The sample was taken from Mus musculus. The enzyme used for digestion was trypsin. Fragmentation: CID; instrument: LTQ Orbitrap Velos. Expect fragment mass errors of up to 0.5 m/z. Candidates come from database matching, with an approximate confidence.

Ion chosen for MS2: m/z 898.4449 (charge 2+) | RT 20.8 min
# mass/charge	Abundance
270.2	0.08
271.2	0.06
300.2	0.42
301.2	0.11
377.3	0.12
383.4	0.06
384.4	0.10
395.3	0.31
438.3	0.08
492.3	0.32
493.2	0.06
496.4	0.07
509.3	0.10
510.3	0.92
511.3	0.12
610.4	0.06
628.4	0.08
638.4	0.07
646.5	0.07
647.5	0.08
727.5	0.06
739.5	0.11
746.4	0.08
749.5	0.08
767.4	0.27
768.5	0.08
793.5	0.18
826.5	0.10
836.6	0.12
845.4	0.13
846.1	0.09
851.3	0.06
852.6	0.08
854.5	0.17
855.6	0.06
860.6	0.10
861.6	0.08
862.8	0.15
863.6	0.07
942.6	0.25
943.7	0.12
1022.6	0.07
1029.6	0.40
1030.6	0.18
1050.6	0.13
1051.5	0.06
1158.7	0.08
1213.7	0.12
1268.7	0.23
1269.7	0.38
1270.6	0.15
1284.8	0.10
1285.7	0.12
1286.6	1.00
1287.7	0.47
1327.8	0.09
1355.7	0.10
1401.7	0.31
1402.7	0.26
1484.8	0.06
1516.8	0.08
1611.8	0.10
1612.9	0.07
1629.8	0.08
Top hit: R[Label:13C(6)15N(4)]LDDQESPVYAAQQR[Label:13C(6)15N(4)] (secure)
Elemental formula: C62[13C]12H118N16[15N]8O27 | Precursor error: -0.6 ppm | Share of listed intensity explained: 74% | Bond coverage: 13 of 14 | Protein: Paired amphipathic helix protein Sin3a (Sin3a, Q60520)
Assigned peaks: 746.4 y6; 845.4 y7; 942.6 y8; 1029.6 y9; 1158.7 y10; 1286.6 y11; 1401.7 y12; 1516.8 y13; 1629.8 y14; 395.3 b3; 510.3 b4; 638.4 b5; 767.4 b6; 854.5 b7; 1050.6 b9; 1213.7 b10; 1284.8 b11; 1355.7 b12; 1611.8 b14; 1268.7 y11-H2O; 1269.7 y11-NH3; 377.3 b3-H2O; 492.3 b4-H2O; 749.5 b6-H2O; 610.4 a5; 739.5 a6; 1022.6 a9; 511.3 b4 isotope; 768.5 b6 isotope; 855.6 b7 isotope; 943.7 y8 isotope; 1030.6 y9 isotope; 1051.5 b9 isotope; 1270.6 y11-NH3 isotope; 1287.7 y11 isotope; 1402.7 y12 isotope; 1612.9 b14 isotope